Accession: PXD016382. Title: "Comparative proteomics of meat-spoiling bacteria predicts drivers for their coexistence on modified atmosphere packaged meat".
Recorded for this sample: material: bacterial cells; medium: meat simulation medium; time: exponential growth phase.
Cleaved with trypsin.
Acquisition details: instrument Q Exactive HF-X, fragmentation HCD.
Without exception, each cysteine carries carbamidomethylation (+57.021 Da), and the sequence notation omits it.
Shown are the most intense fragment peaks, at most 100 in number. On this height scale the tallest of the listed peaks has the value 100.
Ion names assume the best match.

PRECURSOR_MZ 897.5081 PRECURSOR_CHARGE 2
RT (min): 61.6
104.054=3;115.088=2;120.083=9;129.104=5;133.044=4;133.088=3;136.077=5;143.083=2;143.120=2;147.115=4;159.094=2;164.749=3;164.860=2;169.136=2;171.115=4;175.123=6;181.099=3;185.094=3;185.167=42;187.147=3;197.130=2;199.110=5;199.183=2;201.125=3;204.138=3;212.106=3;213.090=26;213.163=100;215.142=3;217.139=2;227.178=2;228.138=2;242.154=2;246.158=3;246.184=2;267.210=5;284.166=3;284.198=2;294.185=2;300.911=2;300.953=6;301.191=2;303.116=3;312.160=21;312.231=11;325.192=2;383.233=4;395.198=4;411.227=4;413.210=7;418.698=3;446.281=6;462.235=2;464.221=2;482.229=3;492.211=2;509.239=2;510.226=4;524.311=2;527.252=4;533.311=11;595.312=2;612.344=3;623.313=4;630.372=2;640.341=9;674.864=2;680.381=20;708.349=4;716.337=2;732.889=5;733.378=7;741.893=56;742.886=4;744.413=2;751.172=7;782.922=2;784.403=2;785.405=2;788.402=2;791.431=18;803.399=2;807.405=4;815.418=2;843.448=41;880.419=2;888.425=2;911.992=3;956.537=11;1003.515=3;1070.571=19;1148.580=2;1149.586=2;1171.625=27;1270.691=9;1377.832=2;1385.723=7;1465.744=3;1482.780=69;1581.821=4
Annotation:
175.123 → y(1) +R
246.158 → y(2) +A
446.281 → y(4) +SL
533.311 → y(5) +S
680.381 → y(6) +F
843.448 → y(7) +Y
956.537 → y(8) +L
1070.571 → y(9) +N
1171.625 → y(10) +T
1270.691 → y(11) +V
1385.723 → y(12) +D
1482.780 → y(13) +P
741.893 → y(13)²⁺
1581.821 → y(14) +V
791.431 → y(14)²⁺
213.163 → b(2) +VI
312.231 → b(3) +V
524.311 → b(5) +PD
1465.744 → y(13)-NH3
732.889 → y(13)-H2O²⁺
733.378 → y(13)-NH3²⁺
782.922 → y(14)-NH3²⁺
185.167 → a(2)
169.136 → int. VP-CO
185.094 → int. PD-CO
197.130 → int. VP
201.125 → int. VT
213.090 → int. PD
228.138 → int. NL
312.160 → int. VPD
411.227 → int. VPDV
413.210 → int. PDVT
527.252 → int. PDVTN
640.341 → int. PDVTNL
120.083 → immonium F
136.077 → immonium Y
Rank 1: VIVPDVTNLYFSSLAR (prob. 99%)
Modifications: none; Precursor mass error: +16.3 ppm; Intensity explained: 76%; Protein: Catabolite control protein A (ccpA, A0A4R9CF12); Position in protein: 68-83; Order taken from the database: V1-I2, S13-L14